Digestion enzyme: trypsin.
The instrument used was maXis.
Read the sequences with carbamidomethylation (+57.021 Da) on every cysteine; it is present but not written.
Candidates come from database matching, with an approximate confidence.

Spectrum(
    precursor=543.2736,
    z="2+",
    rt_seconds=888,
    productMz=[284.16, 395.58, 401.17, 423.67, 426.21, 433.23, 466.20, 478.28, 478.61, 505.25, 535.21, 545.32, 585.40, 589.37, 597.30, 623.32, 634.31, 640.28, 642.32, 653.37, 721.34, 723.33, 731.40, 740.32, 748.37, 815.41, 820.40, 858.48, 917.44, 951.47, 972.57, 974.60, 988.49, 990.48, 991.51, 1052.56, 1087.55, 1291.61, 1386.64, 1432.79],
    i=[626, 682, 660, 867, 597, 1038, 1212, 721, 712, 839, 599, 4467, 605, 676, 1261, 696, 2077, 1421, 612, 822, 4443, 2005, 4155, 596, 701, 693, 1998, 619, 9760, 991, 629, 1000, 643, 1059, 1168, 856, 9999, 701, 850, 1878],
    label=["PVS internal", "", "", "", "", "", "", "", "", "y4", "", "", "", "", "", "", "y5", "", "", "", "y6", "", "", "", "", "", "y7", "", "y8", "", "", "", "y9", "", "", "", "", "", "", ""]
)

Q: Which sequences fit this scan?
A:
  PAPVSEAVCR	firm

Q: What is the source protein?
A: Calpastatin (CAST, P20810), residues 400 to 409.